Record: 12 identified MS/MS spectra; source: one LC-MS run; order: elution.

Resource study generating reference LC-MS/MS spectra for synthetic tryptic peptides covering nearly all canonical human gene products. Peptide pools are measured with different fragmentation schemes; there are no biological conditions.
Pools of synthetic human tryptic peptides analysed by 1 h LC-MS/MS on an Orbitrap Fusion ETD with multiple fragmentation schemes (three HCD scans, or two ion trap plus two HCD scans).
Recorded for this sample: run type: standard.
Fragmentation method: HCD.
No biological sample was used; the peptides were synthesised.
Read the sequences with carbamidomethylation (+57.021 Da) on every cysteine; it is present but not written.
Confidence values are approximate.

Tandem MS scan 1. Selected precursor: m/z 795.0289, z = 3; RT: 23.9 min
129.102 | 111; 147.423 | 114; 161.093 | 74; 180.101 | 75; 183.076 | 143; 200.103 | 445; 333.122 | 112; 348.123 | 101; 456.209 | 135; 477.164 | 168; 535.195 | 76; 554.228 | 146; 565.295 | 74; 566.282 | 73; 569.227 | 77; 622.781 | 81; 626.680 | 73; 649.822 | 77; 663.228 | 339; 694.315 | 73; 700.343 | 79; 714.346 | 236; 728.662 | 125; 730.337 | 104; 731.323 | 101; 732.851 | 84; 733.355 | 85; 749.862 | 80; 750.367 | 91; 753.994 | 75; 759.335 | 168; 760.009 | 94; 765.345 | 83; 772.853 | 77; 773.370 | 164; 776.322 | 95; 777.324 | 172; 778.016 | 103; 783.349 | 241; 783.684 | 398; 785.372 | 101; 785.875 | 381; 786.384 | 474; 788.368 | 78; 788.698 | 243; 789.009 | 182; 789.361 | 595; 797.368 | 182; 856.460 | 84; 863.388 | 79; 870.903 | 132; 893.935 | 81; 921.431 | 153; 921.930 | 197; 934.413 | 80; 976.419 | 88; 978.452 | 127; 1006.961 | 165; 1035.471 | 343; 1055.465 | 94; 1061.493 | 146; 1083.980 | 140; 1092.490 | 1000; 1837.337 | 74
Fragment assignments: [(732.851, "y13++"), (797.368, "y14++"), (870.903, "y15++"), (921.431, "y16++"), (978.452, "y17++"), (1006.961, "y18++"), (1035.471, "y19++"), (1092.490, "y20++"), (728.662, "y20+++"), (200.103, "b2"), (976.419, "b10"), (129.102, "y1-H2O"), (788.368, "y14-H2O++"), (1083.980, "y20-NH3++"), (183.076, "b2-NH3"), (789.361, "precursor-NH3+++"), (733.355, "y13++ M+1"), (921.930, "y16++ M+1")]
Matches: {"AQNGGNTFEGNCYGKDSISVHK": "probable"}

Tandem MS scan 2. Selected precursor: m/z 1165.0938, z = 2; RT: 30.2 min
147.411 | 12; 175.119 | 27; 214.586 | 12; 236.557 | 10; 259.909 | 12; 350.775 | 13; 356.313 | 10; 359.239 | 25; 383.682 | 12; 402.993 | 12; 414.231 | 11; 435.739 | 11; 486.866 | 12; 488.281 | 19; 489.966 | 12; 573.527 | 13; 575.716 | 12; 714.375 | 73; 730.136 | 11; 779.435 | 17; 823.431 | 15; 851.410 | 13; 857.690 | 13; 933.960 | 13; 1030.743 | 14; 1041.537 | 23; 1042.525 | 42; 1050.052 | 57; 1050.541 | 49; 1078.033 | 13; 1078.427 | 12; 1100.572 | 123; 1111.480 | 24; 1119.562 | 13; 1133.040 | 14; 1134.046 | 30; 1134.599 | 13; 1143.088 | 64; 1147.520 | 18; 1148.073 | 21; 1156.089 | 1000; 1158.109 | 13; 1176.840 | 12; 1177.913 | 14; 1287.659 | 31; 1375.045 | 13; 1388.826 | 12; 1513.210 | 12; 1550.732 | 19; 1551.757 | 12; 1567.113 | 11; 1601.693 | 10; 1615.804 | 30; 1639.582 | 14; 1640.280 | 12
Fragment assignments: [(175.119, "y1"), (359.239, "y3"), (488.281, "y4"), (714.375, "y6"), (1042.525, "y9"), (1550.732, "y15"), (1050.052, "y20++"), (1100.572, "y21++"), (779.435, "b7"), (1287.659, "b13"), (1615.804, "b16"), (1078.033, "b21++"), (1041.537, "y20-NH3++"), (1156.089, "precursor-H2O++")]
Matches: {"ETPPVVRPAGPGEAQEPEELAR": "probable"}

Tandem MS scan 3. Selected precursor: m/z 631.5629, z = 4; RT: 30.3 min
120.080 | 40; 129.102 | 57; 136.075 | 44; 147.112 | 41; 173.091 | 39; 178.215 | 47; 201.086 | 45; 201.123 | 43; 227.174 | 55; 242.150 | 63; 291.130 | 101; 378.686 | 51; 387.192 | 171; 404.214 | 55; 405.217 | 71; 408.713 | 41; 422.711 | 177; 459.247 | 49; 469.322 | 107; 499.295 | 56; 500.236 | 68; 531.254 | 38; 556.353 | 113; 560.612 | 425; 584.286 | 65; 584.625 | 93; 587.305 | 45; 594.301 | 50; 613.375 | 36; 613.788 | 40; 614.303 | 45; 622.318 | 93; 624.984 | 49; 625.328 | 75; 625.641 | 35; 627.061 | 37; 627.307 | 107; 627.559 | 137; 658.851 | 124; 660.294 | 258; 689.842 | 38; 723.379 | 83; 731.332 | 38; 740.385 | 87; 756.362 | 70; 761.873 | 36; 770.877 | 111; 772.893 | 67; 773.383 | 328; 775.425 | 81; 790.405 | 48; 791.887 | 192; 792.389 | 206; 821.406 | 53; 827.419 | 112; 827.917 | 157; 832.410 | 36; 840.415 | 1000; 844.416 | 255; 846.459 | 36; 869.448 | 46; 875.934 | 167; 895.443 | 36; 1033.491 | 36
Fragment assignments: [(459.247, "y3"), (587.305, "y4"), (821.406, "y6"), (791.887, "y13++"), (840.415, "y14++"), (560.612, "y14+++"), (875.934, "y15++"), (584.286, "y15+++"), (531.254, "b5"), (660.294, "b6"), (773.383, "b7"), (387.192, "b7++"), (844.416, "b8"), (422.711, "b8++"), (723.379, "b14++"), (895.443, "b17++"), (627.061, "precursor-H2O++++"), (627.307, "precursor-NH3++++"), (120.080, "imm. F"), (584.625, "y15+++ M+1"), (627.559, "precursor-NH3++++ M+1"), (792.389, "y13++ M+1")]
Matches: {"ARSSEELAPPRPPGPCSFQHFR": "probable"}

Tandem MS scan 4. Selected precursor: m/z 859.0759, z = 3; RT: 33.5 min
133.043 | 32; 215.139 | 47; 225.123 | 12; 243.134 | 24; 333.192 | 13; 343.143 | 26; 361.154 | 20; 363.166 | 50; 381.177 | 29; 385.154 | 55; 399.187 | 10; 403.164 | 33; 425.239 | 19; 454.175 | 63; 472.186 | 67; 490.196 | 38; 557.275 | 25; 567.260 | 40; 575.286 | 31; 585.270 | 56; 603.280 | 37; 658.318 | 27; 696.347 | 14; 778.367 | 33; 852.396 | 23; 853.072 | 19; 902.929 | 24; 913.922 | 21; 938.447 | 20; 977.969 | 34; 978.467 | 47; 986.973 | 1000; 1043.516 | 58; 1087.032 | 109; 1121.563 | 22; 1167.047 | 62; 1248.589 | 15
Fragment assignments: [(333.192, "y2"), (1121.563, "y9"), (902.929, "y15++"), (938.447, "y16++"), (986.973, "y17++"), (1043.516, "y18++"), (1087.032, "y19++"), (1167.047, "y20++"), (778.367, "y20+++"), (243.134, "b2"), (403.164, "b3"), (490.196, "b4"), (603.280, "b5"), (977.969, "y17-H2O++"), (978.467, "y17-NH3++"), (225.123, "b2-H2O"), (385.154, "b3-H2O"), (472.186, "b4-H2O"), (585.270, "b5-H2O"), (215.139, "a2"), (575.286, "a5"), (853.072, "precursor-H2O+++"), (343.143, "internal LCS-H2O"), (361.154, "internal LCS"), (133.043, "imm. C(cam)")]
Matches: {"ELCSLPATNTETHPAKDETFWK": "probable"}

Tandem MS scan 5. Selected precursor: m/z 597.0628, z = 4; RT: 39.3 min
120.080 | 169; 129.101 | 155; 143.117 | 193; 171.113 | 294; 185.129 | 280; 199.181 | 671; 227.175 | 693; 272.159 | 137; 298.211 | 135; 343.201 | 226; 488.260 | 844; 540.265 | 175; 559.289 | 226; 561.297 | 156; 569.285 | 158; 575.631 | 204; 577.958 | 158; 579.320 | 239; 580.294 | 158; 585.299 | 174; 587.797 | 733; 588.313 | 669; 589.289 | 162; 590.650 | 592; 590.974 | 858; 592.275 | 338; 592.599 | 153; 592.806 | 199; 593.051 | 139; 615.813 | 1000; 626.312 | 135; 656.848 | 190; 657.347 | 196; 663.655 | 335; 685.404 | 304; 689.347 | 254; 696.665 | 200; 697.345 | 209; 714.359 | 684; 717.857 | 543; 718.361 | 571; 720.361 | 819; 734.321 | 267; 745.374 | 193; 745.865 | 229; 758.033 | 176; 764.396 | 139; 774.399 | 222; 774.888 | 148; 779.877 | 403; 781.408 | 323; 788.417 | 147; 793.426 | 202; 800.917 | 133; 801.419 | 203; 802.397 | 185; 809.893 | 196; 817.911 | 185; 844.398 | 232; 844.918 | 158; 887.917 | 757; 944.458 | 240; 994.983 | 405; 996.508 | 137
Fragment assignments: [(656.848, "y12++"), (714.359, "y13++"), (779.877, "y14++"), (844.398, "y15++"), (887.917, "y16++"), (592.275, "y16+++"), (944.458, "y17++"), (994.983, "y18++"), (663.655, "y18+++"), (720.361, "y20+++"), (227.175, "b2"), (298.211, "b3"), (129.101, "y1-H2O"), (199.181, "a2"), (592.806, "precursor-NH3++++"), (272.159, "internal AVT"), (657.347, "y12++ M+1")]
Matches: {"ILAVTISEMDTGNDDKHTLLAK": "probable"}

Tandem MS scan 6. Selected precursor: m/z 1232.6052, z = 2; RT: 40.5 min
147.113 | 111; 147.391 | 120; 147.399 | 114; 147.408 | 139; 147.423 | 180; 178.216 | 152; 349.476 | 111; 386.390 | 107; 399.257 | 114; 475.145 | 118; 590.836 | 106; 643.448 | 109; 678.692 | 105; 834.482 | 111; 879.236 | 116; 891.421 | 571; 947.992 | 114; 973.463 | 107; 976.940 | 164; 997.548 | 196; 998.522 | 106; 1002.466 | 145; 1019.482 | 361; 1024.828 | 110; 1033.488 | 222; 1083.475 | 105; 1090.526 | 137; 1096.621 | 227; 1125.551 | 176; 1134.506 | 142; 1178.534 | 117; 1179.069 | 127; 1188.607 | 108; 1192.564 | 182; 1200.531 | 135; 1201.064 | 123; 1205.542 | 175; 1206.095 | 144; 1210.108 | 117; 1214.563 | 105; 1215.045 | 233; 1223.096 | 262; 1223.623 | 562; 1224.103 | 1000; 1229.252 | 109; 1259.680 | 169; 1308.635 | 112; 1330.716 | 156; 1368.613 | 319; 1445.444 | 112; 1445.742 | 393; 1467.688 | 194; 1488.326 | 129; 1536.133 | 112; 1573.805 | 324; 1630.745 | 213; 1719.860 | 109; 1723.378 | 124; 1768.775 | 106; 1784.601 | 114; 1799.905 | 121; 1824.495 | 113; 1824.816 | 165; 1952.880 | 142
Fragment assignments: [(147.113, "y1"), (891.421, "y7"), (1019.482, "y8"), (1134.506, "y9"), (1205.542, "y10"), (1368.613, "y11"), (1467.688, "y12"), (1630.745, "y13"), (1824.816, "y15"), (1952.880, "y17"), (976.940, "y17++"), (1033.488, "y18++"), (1125.551, "y20++"), (399.257, "b4"), (834.482, "b9"), (997.548, "b10"), (1096.621, "b11"), (1259.680, "b12"), (1330.716, "b13"), (1445.742, "b14"), (1573.805, "b15"), (1799.905, "b17"), (1002.466, "y8-NH3"), (1223.623, "precursor-H2O++"), (1224.103, "precursor-NH3++")]
Matches: {"TIAILGAGHYVYADQPEEFNQK": "confident"}

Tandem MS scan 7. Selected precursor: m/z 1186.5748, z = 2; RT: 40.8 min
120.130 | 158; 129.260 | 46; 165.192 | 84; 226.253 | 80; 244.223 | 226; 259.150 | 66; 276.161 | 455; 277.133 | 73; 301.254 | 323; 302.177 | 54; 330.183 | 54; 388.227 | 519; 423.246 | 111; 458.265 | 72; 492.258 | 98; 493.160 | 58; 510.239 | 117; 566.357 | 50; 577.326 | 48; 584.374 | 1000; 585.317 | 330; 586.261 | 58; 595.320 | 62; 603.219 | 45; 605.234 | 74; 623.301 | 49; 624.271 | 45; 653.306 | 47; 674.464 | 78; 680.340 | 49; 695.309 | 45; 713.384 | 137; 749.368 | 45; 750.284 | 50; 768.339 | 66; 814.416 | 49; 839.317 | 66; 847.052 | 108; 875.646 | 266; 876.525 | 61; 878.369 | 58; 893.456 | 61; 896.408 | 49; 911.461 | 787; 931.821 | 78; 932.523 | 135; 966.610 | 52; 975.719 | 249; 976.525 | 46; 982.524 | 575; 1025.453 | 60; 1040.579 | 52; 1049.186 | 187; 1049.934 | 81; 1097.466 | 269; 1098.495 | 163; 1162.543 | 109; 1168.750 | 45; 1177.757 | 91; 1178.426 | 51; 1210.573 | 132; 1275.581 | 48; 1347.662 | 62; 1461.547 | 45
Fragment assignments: [(713.384, "y7"), (814.416, "y8"), (982.524, "y10"), (510.239, "b4"), (680.340, "b6"), (896.408, "b8"), (1025.453, "b9"), (1275.581, "b11"), (893.456, "y9-H2O"), (749.368, "b7-H2O")]
Matches: {"FQFSLGSEEHLDAPTEPVSGPK": "probable"}

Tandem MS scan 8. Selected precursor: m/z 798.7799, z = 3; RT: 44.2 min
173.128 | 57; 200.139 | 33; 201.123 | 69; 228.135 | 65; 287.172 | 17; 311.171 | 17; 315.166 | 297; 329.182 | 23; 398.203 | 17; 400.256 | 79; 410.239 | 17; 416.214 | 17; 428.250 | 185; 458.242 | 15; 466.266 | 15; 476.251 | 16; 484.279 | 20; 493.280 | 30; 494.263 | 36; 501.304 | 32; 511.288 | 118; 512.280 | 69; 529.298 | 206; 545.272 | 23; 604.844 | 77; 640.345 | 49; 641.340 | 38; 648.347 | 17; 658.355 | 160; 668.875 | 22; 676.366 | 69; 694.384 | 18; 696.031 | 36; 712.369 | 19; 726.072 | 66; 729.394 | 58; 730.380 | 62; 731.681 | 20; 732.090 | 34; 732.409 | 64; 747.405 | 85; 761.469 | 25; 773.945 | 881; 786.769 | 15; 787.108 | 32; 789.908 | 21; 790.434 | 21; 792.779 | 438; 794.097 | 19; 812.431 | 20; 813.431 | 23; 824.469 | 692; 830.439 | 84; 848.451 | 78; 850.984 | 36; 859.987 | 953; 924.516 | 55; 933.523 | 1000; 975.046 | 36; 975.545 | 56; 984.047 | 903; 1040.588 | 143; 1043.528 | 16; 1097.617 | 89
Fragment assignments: [(604.844, "y11++"), (668.875, "y12++"), (773.945, "y14++"), (824.469, "y15++"), (859.987, "y16++"), (933.523, "y17++"), (984.047, "y18++"), (1040.588, "y19++"), (1097.617, "y20++"), (201.123, "b2"), (315.166, "b3"), (428.250, "b4"), (529.298, "b5"), (676.366, "b6"), (747.405, "b7"), (848.451, "b8"), (850.984, "y16-H2O++"), (924.516, "y17-H2O++"), (975.046, "y18-H2O++"), (410.239, "b4-H2O"), (511.288, "b5-H2O"), (658.355, "b6-H2O"), (729.394, "b7-H2O"), (730.380, "b7-NH3"), (830.439, "b8-H2O"), (173.128, "a2"), (287.172, "a3"), (400.256, "a4"), (501.304, "a5"), (792.779, "precursor-H2O+++"), (200.139, "internal LN-CO"), (228.135, "internal LN"), (311.171, "internal NLT-H2O"), (329.182, "internal NLT"), (476.251, "internal NLTF"), (975.545, "y18-H2O++ M+1")]
Matches: {"SLNLTFATPLQPQSVQRPGLAR": "probable"}

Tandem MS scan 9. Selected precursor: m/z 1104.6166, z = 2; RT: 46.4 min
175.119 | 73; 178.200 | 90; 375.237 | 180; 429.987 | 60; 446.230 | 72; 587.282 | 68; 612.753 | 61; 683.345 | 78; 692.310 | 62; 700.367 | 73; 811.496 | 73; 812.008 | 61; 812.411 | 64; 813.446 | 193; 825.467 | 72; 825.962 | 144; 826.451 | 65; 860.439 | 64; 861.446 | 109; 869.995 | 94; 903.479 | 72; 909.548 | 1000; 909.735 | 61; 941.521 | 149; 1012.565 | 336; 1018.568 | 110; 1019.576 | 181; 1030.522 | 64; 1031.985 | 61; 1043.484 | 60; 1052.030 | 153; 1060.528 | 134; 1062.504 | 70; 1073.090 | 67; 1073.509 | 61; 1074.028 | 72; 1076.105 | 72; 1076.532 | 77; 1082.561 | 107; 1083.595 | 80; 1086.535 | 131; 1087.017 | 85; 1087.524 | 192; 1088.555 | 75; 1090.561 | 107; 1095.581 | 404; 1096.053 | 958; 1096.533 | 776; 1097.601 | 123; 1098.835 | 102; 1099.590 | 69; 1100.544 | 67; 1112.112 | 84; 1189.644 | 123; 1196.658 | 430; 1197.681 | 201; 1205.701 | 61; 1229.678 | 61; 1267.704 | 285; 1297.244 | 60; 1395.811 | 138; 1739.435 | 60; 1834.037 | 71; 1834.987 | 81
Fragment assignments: [(175.119, "y1"), (375.237, "y3"), (1099.590, "y11"), (1196.658, "y12"), (1267.704, "y13"), (1395.811, "y14"), (811.496, "y16++"), (909.548, "y18++"), (813.446, "b8"), (941.521, "b9"), (1012.565, "b10")]
Matches: {"TSSDPVLLKAPAPLGTVADSLR": "probable"}

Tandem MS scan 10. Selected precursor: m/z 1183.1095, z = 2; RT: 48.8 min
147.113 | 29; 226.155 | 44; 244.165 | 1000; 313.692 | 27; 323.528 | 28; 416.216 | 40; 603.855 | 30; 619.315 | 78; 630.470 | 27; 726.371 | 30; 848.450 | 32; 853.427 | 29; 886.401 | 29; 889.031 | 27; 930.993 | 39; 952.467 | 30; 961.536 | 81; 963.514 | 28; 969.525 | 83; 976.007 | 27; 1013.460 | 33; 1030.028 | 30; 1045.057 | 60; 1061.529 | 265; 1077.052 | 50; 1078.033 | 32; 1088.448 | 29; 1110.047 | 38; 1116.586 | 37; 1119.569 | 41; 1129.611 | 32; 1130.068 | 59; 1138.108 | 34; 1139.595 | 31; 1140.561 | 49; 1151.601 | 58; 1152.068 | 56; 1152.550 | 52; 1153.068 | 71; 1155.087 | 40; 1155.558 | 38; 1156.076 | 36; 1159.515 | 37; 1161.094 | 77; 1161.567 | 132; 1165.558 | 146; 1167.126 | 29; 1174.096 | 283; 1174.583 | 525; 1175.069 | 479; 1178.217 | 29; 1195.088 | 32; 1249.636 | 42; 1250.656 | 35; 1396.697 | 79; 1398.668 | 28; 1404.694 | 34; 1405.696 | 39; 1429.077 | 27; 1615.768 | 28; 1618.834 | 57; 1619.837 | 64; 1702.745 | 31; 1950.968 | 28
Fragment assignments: [(147.113, "y1"), (244.165, "y2"), (416.216, "y4"), (969.525, "y9"), (1116.586, "y10"), (1404.694, "y12"), (1618.834, "y14"), (1045.057, "y18++"), (619.315, "b5"), (848.450, "b7"), (961.536, "b8"), (1249.636, "b10"), (1396.697, "b11"), (1061.529, "b18++"), (1110.047, "b19++"), (226.155, "y2-H2O"), (853.427, "b14-H2O++"), (1174.096, "precursor-H2O++"), (1174.583, "precursor-NH3++"), (1405.696, "y12 M+1"), (1619.837, "y14 M+1")]
Matches: {"FETQLKTLCQFPETLLGDPK": "confident"}

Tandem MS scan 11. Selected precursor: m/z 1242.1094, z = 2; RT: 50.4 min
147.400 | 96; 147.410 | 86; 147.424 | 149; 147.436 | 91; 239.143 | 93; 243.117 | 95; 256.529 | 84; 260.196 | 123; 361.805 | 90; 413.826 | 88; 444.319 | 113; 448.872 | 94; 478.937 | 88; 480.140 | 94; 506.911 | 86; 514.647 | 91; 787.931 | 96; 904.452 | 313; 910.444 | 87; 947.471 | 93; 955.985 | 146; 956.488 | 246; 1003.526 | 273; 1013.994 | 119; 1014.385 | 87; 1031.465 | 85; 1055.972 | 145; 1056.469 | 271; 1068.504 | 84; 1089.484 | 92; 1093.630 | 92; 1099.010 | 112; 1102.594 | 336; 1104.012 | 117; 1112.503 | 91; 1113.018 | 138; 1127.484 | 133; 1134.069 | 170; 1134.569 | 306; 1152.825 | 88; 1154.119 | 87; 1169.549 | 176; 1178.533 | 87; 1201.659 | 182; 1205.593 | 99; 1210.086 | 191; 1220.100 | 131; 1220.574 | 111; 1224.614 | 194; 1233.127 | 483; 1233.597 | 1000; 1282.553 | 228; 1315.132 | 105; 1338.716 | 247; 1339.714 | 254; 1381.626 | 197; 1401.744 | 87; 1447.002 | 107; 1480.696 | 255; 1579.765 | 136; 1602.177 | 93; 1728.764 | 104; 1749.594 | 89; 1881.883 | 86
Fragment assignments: [(260.196, "y2"), (444.319, "y4"), (904.452, "y8"), (1003.526, "y9"), (1102.594, "y10"), (1201.659, "y11"), (1338.716, "y12"), (955.985, "y17++"), (1134.069, "y20++"), (1282.553, "b11"), (1381.626, "b12"), (1480.696, "b13"), (1579.765, "b14"), (1055.972, "b19++"), (1112.503, "b20++"), (947.471, "y17-NH3++"), (1014.385, "b9-H2O"), (1127.484, "b10-H2O"), (1104.012, "b20-NH3++"), (1233.597, "precursor-NH3++"), (956.488, "y17++ M+1"), (1056.469, "b19++ M+1"), (1134.569, "y20++ M+1"), (1339.714, "y12 M+1")]
Matches: {"SELQDEENSLHVVVNCGEALLK": "probable"}

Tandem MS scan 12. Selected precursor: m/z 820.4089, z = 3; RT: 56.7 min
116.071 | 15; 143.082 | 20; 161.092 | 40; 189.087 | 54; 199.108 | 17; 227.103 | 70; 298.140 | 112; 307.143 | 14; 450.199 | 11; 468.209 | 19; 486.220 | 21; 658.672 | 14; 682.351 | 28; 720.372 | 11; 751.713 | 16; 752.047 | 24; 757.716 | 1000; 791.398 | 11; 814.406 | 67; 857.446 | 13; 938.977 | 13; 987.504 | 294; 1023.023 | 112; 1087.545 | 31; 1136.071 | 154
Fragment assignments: [(307.143, "y2"), (720.372, "y6"), (857.446, "y15++"), (938.977, "y16++"), (987.504, "y17++"), (1023.023, "y18++"), (1087.545, "y19++"), (1136.071, "y20++"), (757.716, "y20+++"), (791.398, "y21+++"), (189.087, "b2"), (486.220, "b5"), (468.209, "b5-H2O"), (161.092, "a2"), (814.406, "precursor-H2O+++"), (298.140, "internal PEA")]
Matches: {"STPEAPYASLTEIEHLVQSVCK": "probable"}